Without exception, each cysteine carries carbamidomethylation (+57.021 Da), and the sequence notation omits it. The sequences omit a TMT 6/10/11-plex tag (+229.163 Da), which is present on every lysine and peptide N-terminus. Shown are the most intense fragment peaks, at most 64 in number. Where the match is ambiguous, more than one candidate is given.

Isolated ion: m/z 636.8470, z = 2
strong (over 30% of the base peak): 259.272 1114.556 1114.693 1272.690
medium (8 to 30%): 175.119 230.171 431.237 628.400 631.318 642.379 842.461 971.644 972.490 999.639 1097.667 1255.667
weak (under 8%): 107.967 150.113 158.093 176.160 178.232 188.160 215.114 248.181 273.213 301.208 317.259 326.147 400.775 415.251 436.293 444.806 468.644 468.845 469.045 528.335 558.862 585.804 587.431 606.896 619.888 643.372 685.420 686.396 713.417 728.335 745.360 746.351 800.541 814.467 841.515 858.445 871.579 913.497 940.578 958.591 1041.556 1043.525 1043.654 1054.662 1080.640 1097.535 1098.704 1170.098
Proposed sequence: ANLNAEAQGR - secure
Mods: only the fixed ones; Theoretical neutral mass: 1271.6785 Da; Matched intensity: 35%; Cleavages seen: 9 of 9; From protein: Uncharacterized protein YjqC (yjqC, O34423); Protein positions: 145-154; Organism: Bacillus subtilis; Order not shown by the fragments: none
Interpreted peaks:
175.119  y(1)
431.237  y(4)
631.318  y(6)
745.360  y(7)
858.445  y(8)
972.490  y(9)
301.208  b(1)
415.251  b(2)
528.335  b(3)
642.379  b(4)
713.417  b(5)
842.461  b(6)
913.497  b(7)
1041.556  b(8)
158.093  y(1)-17
215.114  y(2)-17
728.335  y(7)-17
273.213  a(1)
685.420  a(5)
814.467  a(6)
1272.690  precursor
230.171  intact tag

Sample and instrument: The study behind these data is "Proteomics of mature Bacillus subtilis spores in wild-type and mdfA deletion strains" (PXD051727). Taxonomy: Bacillus subtilis PY79. The sample: strain: PY79; material: mature spores; extract: high pH reversed-phase peptide fraction; fraction: 7. Digestion enzyme: trypsin. The measurements were made on Orbitrap Fusion.